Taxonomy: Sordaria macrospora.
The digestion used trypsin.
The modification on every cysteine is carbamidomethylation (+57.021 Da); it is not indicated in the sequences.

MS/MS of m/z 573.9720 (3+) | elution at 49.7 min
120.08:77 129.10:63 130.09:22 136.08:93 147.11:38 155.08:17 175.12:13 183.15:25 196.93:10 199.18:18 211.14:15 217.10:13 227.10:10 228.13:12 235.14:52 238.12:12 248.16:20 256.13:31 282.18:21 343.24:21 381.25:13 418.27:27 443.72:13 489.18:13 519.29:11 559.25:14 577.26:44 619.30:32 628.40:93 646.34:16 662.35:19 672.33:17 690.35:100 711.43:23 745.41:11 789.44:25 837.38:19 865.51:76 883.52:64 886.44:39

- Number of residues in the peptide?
  The peptide has 17 residues.

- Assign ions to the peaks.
  b7 at 690.35, imm Y at 136.08, y6 at 628.40, y9-H2O at 865.51, y9 at 883.52, y1-H2O at 129.10, internal PGTSYA at 577.26, y1 at 147.11, b6 at 619.30, internal PGT at 256.13, y4 at 418.27, a2 at 183.15, y7-H2O at 711.43, y1-NH3 at 130.09, internal PIA at 282.18, y2 at 248.16, a7 at 662.35, b8 at 837.38, internal PG at 155.08, b7-H2O at 672.33, b2 at 211.14, internal PIAV at 381.25, internal PGT-H2O at 238.12

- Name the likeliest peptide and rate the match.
  IPGTSYAM[Oxidation]PGTPIAVTK
Est. probability: 99%
Next best: n/a

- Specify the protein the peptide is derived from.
  Fucose-specific lectin (SMACR_08704, A0A8S8ZP26), residues 221 to 237.